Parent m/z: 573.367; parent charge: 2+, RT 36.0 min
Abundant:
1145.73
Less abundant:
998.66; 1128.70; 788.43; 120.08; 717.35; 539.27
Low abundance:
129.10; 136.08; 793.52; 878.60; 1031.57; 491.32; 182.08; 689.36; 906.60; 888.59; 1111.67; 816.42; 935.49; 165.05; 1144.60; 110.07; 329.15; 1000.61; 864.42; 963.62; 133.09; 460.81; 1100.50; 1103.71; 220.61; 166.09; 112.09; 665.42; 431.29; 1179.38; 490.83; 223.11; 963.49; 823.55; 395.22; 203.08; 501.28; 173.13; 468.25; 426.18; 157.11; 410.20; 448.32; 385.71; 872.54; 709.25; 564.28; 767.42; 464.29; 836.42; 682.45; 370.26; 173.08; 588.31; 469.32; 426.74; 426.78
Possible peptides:
#1 KQRRIKLGF | 90%
Mods: none
Monoisotopic mass: 1144.7193 Da
Backbone bonds with an ion: 3 of 8
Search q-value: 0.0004
Precursor neutral mass: 1144.719 Da
Identified fragments: 112.09: R-NH3 immonium; 120.08: F immonium; 166.09: y1; 223.11: y2; 464.29: y4; 490.83: b8^2+; 665.42: b5-NH3; 682.45: b5; 793.52: b6-NH3; 872.54: y7-NH3; 906.60: b7-NH3; 963.62: b8-NH3; 1000.61: y8-NH3; 1145.73: precursor
Another precursor seems to contribute: RSKESEVFY (2+, m/z 572.79): 182.08: y1; 329.15: y2; 501.28: b4; 588.31: b5; 717.35: b6; 816.42: b7; 963.49: b8

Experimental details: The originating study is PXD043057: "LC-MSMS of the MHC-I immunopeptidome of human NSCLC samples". Source species: Homo sapiens. The sample: material: lung tumor tissue; clinical group: non-small cell lung carcinoma; extract: MHC class I immunoprecipitation (W6/32), eluted peptides. Protease: none. The experiment used orbitrap as its mass spectrometer.